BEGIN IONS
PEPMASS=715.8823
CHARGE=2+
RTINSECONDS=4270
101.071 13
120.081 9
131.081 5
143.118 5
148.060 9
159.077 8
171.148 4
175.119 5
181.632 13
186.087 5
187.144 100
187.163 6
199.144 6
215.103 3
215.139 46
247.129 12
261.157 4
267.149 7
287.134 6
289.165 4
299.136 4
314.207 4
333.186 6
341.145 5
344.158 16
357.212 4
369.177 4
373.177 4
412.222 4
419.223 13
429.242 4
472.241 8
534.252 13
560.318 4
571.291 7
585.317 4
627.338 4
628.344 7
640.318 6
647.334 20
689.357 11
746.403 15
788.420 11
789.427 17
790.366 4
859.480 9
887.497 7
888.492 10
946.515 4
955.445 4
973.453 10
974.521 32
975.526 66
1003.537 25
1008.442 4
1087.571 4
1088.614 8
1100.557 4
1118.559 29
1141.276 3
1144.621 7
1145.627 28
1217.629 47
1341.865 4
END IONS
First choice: SAQGISVVEQVTGR (prob. 0.99)
PTMs: none | Chemical formula: C59H103N19O22 | Monoisotopic mass: 1429.7525 Da | Matched intensity: 18% | Backbone bonds with an ion: 10 of 13 | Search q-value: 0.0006 | Termini: one end was not made by the enzyme | Residues the ladder does not order: S1-A2, Q10-V11, T12-G13
Explained peaks: 101.071 is immonium Q; 131.081 is a2; 159.077 is b2; 175.119 is y1; 287.134 is b3; 333.186 is y3; 344.158 is b4; 560.318 is y5; 628.344 is y12-NH3++; 689.357 is y6; 788.420 is y7; 887.497 is y8; 974.521 is y9; 1144.621 is y11

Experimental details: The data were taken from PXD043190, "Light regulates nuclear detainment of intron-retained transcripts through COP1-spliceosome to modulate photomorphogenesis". Source organism: Arabidopsis thaliana. The enzyme used for digestion was trypsin. The spectra come from Orbitrap Fusion, and fragmentation was by HCD.